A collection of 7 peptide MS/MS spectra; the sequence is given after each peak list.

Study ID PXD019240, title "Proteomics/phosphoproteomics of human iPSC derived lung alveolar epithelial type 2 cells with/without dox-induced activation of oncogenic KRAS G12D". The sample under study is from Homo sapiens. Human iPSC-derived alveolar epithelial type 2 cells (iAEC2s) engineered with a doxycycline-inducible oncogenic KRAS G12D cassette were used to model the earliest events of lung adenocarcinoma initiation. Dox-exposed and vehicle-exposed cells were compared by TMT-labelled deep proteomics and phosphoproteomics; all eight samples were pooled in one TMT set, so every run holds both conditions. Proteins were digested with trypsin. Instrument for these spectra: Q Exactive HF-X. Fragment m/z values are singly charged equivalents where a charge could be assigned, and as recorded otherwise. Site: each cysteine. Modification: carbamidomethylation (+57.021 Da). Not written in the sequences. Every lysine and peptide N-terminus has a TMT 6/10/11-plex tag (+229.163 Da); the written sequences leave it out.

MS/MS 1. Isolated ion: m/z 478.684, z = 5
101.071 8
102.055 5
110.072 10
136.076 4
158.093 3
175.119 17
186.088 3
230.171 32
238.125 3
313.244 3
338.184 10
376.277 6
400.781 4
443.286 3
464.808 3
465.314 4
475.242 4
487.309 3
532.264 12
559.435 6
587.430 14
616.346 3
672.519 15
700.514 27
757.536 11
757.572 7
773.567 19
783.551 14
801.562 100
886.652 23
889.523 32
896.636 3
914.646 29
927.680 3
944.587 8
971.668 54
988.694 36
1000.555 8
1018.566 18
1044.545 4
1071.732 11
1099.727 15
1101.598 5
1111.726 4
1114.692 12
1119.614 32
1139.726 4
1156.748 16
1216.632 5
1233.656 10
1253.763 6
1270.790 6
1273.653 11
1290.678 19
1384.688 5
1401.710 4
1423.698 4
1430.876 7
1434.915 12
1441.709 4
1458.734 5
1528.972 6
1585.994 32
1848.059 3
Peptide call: KITIGQGNTEKGHYR - 99%
Formula: C97[13C]12H180N27[15N]3O29 | Bonds covered: 14 of 14 | Observed mass: 2388.384 Da
Interpreted peaks:
y(1)+: 175.119
y(2)+: 338.184
y(3)+: 475.242
y(3)++: 238.125
y(4)+: 532.264
y(5)+: 889.523
y(6)+: 1018.566
y(7)+: 1119.614
y(8)+: 1233.656
y(9)+: 1290.678
b(1)+: 587.430
b(2)+: 700.514
b(3)+: 801.562
b(4)+: 914.646
b(5)+: 971.668
b(6)+: 1099.727
b(7)+: 1156.748
b(8)+: 1270.790
y(1)-NH3+: 158.093
y(6)-H2O+: 1000.555
y(7)-H2O+: 1101.598
y(8)-NH3+: 1216.632
y(9)-NH3+: 1273.653
y(10)-NH3+: 1401.710
y(11)-NH3+: 1458.734
b(3)-H2O+: 783.551
b(4)-H2O+: 896.636
b(7)-NH3+: 1139.726
b(8)-NH3+: 1253.763
a(1)+: 559.435
a(2)+: 672.519
a(3)+: 773.567
a(4)+: 886.652
a(6)+: 1071.732
internal-GQ: 186.088
internal-EK: 487.309
immonium Q: 101.071
immonium E: 102.055
immonium H: 110.072
immonium Y: 136.076
tag ion: 230.171

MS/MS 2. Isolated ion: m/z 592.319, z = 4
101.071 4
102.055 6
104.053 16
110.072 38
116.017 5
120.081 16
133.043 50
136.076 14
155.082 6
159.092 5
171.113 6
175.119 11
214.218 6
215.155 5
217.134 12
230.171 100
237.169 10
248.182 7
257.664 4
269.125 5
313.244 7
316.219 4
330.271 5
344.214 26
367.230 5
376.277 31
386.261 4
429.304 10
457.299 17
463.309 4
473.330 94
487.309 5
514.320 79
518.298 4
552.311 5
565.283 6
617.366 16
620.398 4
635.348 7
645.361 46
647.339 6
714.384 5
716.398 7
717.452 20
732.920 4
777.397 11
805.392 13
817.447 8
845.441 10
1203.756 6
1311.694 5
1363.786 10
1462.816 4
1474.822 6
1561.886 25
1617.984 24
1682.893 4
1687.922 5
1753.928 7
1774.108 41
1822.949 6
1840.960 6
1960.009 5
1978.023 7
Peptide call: NIGMCPTCKEPFPK - 99%
Formula: C96[13C]12H175N22[15N]3O27S3 | Bonds covered: 12 of 13 | Observed mass: 2365.247 Da
Interpreted peaks:
y(1)+: 376.277
y(2)+: 473.330
y(2)++: 237.169
y(3)+: 620.398
y(4)+: 717.452
y(6)+: 1203.756
y(7)+: 1363.786
y(8)++: 732.920
y(9)+: 1561.886
b(1)+: 344.214
b(2)+: 457.299
b(3)+: 514.320
b(4)+: 645.361
b(5)+: 805.392
a(1)+: 316.219
a(2)+: 429.304
a(4)+: 617.366
a(5)+: 777.397
internal-IG: 171.113
internal-KE: 487.309
internal-CK: 518.298
internal-CKE: 647.339
internal-PTCK: 716.398
internal-PTCKE: 845.441
immonium E: 102.055
immonium M: 104.053
immonium F: 120.081
immonium C(cam): 133.043
tag ion: 230.171

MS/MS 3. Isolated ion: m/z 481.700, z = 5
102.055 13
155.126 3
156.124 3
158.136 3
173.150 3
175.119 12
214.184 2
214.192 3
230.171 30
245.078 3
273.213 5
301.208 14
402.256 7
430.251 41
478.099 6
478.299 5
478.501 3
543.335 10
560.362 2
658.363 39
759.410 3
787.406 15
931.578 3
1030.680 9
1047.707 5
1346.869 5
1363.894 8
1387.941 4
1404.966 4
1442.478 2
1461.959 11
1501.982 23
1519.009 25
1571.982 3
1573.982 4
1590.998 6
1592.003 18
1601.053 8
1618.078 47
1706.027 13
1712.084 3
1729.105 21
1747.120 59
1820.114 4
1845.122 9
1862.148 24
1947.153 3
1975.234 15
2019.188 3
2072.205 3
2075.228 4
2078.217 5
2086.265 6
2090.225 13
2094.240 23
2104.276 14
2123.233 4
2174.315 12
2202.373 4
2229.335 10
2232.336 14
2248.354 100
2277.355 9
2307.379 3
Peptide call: NISNTVM(ox)KVKQILGR - 90%
Formula: C97[13C]12H193N26[15N]3O28S | Bonds covered: 4 of 14 | Observed mass: 2403.464 Da
Interpreted peaks:
y(1)+: 175.119
y(11)+: 1747.120
b(4)+: 658.363
b(5)+: 759.410
b(11)+: 1947.153
y(11)-H2O+: 1729.105
precursor-H2O^5: 478.099
precursor-NH3^5: 478.299
tag ion: 230.171
precursor-NH3^5 13C: 478.501

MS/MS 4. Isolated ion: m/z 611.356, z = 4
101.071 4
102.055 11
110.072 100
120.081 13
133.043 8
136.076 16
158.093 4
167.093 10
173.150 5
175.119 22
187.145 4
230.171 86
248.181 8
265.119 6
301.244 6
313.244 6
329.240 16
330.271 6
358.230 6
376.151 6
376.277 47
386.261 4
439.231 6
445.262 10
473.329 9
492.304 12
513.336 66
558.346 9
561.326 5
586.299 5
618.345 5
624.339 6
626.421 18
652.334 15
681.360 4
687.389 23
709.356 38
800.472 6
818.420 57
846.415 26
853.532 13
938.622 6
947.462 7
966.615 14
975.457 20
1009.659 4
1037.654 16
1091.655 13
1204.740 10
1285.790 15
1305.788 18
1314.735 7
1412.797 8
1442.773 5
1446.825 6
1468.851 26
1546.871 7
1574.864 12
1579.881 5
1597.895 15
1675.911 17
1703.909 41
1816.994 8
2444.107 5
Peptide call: QSLELQKCEEILHK - 99%
Formula: C99[13C]12H187N24[15N]3O31S | Bonds covered: 11 of 13 | Observed mass: 2441.395 Da
Interpreted peaks:
y(1)+: 376.277
y(2)+: 513.336
y(3)+: 626.421
b(1)+: 358.230
b(2)+: 445.262
b(3)+: 558.346
b(4)+: 687.389
b(5)+: 800.472
b(7)+: 1285.790
b(9)+: 1574.864
b(10)+: 1703.909
b(11)+: 1816.994
a(9)+: 1546.871
a(10)+: 1675.911
immonium Q: 101.071
immonium E: 102.055
immonium H: 110.072
immonium C(cam): 133.043
tag ion: 230.171

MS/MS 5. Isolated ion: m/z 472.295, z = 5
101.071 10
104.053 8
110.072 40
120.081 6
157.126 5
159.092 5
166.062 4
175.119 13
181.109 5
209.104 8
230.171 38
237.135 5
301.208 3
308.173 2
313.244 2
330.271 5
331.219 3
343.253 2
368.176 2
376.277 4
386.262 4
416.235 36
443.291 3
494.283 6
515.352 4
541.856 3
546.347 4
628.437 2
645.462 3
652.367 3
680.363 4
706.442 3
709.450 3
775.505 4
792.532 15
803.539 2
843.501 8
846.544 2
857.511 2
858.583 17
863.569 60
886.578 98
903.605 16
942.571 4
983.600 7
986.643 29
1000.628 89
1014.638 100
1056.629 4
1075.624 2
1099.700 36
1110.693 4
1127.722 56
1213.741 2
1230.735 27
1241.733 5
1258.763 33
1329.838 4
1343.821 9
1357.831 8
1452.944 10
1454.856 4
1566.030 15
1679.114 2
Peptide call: ADLKQLMVHAFIKR - 99%
Formula: C100[13C]12H188N25[15N]3O24S | Bonds covered: 11 of 13 | Observed mass: 2356.439 Da
Interpreted peaks:
y(1)+: 175.119
y(3)+: 645.462
y(4)+: 792.532
y(5)+: 863.569
y(6)+: 1000.628
y(7)+: 1099.700
y(8)+: 1230.735
y(9)+: 1343.821
b(1)+: 301.208
b(2)+: 416.235
b(4)+: 886.578
b(5)+: 1014.638
b(6)+: 1127.722
b(7)+: 1258.763
b(8)+: 1357.831
y(2)-NH3+: 515.352
y(3)-NH3+: 628.437
y(4)-NH3+: 775.505
y(5)-NH3+: 846.544
y(6)-NH3+: 983.600
y(10)-NH3+: 1454.856
b(6)-NH3+: 1110.693
b(7)-NH3+: 1241.733
a(4)+: 858.583
a(5)+: 986.643
a(8)+: 1329.838
internal-HA-CO: 181.109
internal-HA: 209.104
internal-VH: 237.135
internal-VHA: 308.173
internal-MVH: 368.176
immonium Q: 101.071
immonium M: 104.053
immonium H: 110.072
immonium F: 120.081
tag ion: 230.171

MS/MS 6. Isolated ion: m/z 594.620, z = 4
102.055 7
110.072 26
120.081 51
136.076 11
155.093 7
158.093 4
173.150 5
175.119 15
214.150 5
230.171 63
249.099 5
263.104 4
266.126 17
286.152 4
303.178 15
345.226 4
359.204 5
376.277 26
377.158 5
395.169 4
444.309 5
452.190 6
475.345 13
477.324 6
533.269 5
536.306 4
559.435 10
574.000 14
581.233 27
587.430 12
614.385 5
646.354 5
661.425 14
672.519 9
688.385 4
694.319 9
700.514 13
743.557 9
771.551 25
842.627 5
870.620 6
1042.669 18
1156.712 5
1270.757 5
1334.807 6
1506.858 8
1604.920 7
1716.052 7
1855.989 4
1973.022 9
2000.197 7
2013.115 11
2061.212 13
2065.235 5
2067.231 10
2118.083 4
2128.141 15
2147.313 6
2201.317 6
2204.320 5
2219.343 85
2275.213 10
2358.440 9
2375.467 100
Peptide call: KLAVGDNNSKWVK - 99%
Formula: C97[13C]16H187N23[15N]4O27 | Bonds covered: 10 of 12 | Observed mass: 2374.451 Da
Interpreted peaks:
y(1)+: 376.277
y(2)+: 475.345
y(3)+: 661.425
y(10)+: 1604.920
b(1)+: 587.430
b(2)+: 700.514
b(3)+: 771.551
b(4)+: 870.620
b(6)+: 1042.669
b(7)+: 1156.712
b(8)+: 1270.757
b(12)+: 2000.197
a(1)+: 559.435
a(2)+: 672.519
a(3)+: 743.557
a(4)+: 842.627
precursor+: 2375.467
tag ion: 230.171

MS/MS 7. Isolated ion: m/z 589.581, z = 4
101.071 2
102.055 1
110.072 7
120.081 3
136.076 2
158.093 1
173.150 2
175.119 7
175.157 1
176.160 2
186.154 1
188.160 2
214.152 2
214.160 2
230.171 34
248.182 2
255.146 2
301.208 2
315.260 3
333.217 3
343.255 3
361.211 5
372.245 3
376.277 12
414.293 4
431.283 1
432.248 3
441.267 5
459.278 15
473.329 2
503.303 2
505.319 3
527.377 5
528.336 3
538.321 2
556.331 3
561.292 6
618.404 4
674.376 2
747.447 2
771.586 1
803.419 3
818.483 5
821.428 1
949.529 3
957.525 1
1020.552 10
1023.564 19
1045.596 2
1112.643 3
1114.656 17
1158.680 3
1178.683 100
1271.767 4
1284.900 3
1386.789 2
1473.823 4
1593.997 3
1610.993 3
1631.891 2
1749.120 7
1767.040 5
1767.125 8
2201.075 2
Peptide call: AASPPASASDLIEQQQKR - 99%
Formula: C95[13C]8H173N27[15N]2O33 | Bonds covered: 11 of 17 | Observed mass: 2354.295 Da
Interpreted peaks:
y(1)+: 175.119
y(6)+: 1045.596
y(7)+: 1158.680
y(8)+: 1271.767
y(9)+: 1386.789
y(10)+: 1473.823
y(12)+: 1631.891
b(1)+: 301.208
b(2)+: 372.245
b(3)+: 459.278
b(4)+: 556.331
y(1)-NH3+: 158.093
b(3)-H2O+: 441.267
b(4)-H2O+: 538.321
a(3)+: 431.283
a(4)+: 528.336
immonium Q: 101.071
immonium E: 102.055
tag ion: 230.171